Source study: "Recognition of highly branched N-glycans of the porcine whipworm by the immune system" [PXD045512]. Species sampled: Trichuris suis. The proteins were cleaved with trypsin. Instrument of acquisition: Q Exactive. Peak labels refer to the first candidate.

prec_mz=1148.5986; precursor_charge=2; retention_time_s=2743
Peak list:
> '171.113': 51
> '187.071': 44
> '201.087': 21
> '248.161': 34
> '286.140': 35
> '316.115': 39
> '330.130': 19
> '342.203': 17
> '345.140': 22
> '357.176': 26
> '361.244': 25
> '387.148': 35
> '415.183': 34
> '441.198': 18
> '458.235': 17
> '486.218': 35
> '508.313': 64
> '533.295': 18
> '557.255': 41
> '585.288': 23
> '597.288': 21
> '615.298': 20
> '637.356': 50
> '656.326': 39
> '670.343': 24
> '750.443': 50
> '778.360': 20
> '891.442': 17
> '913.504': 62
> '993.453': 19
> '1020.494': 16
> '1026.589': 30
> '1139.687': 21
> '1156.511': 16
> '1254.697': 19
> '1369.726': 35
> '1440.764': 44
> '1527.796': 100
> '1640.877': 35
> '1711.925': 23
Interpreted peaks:
m/z 171.11: b2
m/z 187.07: GE internal
m/z 201.09: EA internal
m/z 248.16: y2
m/z 286.14: VGE internal
m/z 316.12: GEE internal
m/z 330.13: EEA internal
m/z 342.20: DLL internal
m/z 361.24: y3
m/z 415.18: VGEE internal
m/z 508.31: y4
m/z 585.29: b6
m/z 637.36: y5
m/z 656.33: b7
m/z 750.44: y6
m/z 913.50: y7
m/z 1026.59: y8
m/z 1254.70: y10
m/z 1369.73: y11
m/z 1440.76: y12
m/z 1527.80: y13
m/z 1640.88: y14
m/z 1711.93: y15
Top hit: AVVGEEALSADDLLYLEFLTK 0.99
Chemical formula: C105H166N22O35 | Monoisotopic mass: 2295.1886 Da | Explained intensity: 70% | Bonds covered: 14 of 20 | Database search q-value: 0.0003 | Source protein: Vacuolar proton pump subunit B (M513_09883, A0A085N7Z9) | Observed mass: 2295.183 Da